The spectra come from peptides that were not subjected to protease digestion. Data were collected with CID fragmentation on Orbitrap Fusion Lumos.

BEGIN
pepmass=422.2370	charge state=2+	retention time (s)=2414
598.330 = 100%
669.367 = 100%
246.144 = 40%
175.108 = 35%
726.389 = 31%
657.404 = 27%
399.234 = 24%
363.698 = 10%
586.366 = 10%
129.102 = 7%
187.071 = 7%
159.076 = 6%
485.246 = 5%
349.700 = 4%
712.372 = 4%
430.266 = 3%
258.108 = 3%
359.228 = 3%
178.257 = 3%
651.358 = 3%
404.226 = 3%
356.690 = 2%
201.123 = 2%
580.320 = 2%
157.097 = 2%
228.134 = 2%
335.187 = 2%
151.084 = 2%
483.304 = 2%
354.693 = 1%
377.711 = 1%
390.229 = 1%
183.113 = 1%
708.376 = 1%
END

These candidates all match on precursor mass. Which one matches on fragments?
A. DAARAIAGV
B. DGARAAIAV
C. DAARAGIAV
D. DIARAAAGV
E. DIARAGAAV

Best fit: A

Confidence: 0.99
Peak annotations: {"y(2)-H2O": 157.097, "a(2)": 159.076, "y(2)": 175.108, "b(2)": 187.071, "y(3)-H2O": 228.134, "y(3)": 246.144, "b(3)": 258.108, "b(7)++": 335.187, "b(8)-H2O++": 354.693, "y(4)": 359.228, "b(8)++": 363.698, "y(5)": 430.266, "b(5)": 485.246, "b(6)-H2O": 580.320, "y(6)": 586.366, "b(6)": 598.330, "b(7)-H2O": 651.358, "y(7)": 657.404, "b(7)": 669.367, "b(8)-H2O": 708.376, "b(8)": 726.389}